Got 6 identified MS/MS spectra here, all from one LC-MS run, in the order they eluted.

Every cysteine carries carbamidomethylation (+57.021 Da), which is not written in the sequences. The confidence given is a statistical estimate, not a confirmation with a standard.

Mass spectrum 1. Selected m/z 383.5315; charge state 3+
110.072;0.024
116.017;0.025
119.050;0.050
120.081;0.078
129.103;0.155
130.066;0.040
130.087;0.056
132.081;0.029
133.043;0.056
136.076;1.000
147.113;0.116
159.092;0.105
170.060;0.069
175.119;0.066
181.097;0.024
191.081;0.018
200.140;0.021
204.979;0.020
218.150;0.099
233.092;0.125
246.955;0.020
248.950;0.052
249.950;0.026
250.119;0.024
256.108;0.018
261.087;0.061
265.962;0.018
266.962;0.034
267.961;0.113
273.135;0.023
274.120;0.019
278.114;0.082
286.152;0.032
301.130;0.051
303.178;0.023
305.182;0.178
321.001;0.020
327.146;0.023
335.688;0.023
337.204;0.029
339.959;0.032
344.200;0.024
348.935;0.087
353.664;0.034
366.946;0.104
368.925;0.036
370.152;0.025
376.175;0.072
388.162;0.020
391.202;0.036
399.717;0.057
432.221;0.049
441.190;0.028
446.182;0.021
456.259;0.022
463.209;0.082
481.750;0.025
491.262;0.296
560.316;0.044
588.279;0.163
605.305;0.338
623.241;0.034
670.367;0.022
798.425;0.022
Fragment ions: 159.09 imm. W, 175.12 y1, 256.11 b2-H2O, 274.12 b2, 286.15 y2-H2O, 337.20 y5^2, 432.22 y3, 481.75 y8^2, 560.32 y4
Matches:
* WSSDLKQER (0.90)

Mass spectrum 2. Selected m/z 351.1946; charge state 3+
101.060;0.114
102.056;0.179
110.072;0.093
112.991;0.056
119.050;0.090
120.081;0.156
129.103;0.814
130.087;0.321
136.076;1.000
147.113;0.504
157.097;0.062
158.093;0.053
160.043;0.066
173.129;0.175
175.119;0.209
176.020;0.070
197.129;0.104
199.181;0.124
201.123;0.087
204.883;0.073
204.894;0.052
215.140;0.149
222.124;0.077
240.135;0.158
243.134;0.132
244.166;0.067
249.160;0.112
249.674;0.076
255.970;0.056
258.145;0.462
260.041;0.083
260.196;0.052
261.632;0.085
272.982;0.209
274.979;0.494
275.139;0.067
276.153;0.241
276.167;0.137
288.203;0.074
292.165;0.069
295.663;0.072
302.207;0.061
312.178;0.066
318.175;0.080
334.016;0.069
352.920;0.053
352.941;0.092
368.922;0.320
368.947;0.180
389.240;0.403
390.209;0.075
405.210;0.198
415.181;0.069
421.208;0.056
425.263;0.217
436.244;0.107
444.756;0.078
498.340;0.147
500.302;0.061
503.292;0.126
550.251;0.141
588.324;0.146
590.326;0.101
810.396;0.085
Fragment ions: 102.06 imm. E, 129.10 y1-H2O, 130.09 y1-NH3, 136.08 imm. Y, 147.11 y1, 258.15 y2-H2O, 275.14 b2-NH3, 276.15 y2, 292.17 b2, 389.24 y3, 421.21 b3, 436.24 y7-NH3^2, 444.76 y7^2, 550.25 b4
Matches:
* YKEELIEK (0.99)

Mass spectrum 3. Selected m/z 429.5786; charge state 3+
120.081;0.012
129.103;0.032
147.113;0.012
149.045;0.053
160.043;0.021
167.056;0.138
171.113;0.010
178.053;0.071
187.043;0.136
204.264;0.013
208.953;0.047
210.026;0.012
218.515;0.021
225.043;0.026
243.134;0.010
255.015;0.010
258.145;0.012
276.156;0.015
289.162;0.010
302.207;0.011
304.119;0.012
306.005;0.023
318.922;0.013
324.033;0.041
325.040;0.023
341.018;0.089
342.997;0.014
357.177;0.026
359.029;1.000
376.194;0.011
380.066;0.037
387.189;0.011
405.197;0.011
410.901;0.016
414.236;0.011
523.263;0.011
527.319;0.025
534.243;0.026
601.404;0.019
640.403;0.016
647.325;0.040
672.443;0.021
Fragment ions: 129.10 y1-H2O, 147.11 y1, 258.15 y2-H2O, 276.16 y2, 387.19 y3-H2O, 405.20 y3, 414.24 b4, 527.32 b5, 534.24 y4, 640.40 b6, 647.33 y5
Matches:
* VKGEILLEEEK (0.90)

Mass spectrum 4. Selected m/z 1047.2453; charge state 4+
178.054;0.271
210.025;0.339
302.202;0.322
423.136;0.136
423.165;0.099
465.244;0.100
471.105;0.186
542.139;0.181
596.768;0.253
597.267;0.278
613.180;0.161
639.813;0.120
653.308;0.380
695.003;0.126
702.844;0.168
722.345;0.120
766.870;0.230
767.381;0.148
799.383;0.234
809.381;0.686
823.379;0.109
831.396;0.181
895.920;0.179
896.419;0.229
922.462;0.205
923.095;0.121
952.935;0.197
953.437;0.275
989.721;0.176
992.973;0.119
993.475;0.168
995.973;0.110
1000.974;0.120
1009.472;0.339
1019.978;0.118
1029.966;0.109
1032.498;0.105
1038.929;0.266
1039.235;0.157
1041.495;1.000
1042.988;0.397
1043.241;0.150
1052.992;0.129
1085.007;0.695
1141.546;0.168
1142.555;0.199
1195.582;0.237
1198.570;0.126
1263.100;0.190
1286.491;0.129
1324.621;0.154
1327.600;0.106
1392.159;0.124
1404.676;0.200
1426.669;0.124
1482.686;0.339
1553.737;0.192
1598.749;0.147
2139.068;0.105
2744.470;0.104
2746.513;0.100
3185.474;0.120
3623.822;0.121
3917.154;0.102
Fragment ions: 465.24 b4, 596.77 b11^2, 597.27 b11^2 M+1, 653.31 b12^2, 702.84 b13^2, 766.87 b14^2, 767.38 y6, 799.38 y14^2, 831.40 b15^2, 895.92 b16^2, 896.42 b16^2 M+1, 952.94 b17^2, 953.44 b17^2 M+1, 992.97 y18^2, 993.48 y18^2 M+1, 1000.97 b18-NH3^2, 1009.47 b18^2, 1032.50 y19-H2O^2, 1041.50 y19^2, 1042.99 p-NH3^4, 1043.24 p-NH3^4 M+1, 1052.99 b19^2, 1085.01 y20^2, 1141.55 y21^2, 1198.57 y22^2, 1263.10 y23^2, 1324.62 y36^3, 1327.60 y24^2, 1404.68 b13, 1482.69 y13-H2O, 1553.74 y28-NH3^2
Matches:
* VDLHTSGEHSELVQEENLSPGTQTPSNDKASMLQEYSK (0.90)

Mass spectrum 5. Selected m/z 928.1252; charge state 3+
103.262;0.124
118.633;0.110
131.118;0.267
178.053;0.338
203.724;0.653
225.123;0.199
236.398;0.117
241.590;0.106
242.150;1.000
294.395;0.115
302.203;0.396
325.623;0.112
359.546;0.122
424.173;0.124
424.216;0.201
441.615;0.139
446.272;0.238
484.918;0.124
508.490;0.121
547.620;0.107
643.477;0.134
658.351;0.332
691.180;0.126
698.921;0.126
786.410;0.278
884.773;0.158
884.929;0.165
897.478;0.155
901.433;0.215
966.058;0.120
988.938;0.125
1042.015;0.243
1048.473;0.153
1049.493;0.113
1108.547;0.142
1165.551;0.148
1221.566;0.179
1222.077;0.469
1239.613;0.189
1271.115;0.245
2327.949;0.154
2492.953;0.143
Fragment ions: 225.12 b2-NH3, 242.15 b2, 446.27 y4, 658.35 y6, 786.41 y8, 901.43 y9, 1042.02 y20^2, 1048.47 y10, 1271.12 y24^2
Matches:
* IQVNNMAQVLHTQSAVM(+15.99)DGAPDSALR (0.90)

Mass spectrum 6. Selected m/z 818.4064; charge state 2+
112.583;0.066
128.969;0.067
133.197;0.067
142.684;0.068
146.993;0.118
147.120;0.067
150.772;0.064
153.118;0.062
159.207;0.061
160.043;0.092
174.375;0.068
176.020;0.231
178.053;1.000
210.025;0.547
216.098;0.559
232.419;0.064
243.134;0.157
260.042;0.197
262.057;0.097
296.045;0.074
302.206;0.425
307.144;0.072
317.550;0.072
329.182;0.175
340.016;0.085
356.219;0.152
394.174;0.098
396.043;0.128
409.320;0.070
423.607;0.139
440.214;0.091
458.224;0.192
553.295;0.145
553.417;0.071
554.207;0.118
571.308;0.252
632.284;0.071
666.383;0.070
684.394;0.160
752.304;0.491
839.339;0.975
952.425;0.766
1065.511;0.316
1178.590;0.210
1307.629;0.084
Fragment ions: 216.10 b2, 243.13 int. LE, 307.14 y2, 329.18 b3, 356.22 int. LEL, 394.17 y3, 440.21 b4-H2O, 458.22 b4, 553.30 b5-H2O, 554.21 y4, 571.31 b5, 666.38 b6-H2O, 684.39 b6, 752.30 y6, 839.34 y7, 952.43 y8, 1065.51 y9, 1178.59 y10, 1307.63 y11
Matches:
* SQLELLISPTCSCK (0.99)

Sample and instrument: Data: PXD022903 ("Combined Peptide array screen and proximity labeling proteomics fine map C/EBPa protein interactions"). Species of origin: Homo sapiens. The sample: strain: NB4; material: cells; extract: neutravidin pulldown of biotinylated proteins; method: BioID, label-free DDA, Q Exactive HF-X. Digestion enzyme: trypsin. Frag. method: HCD.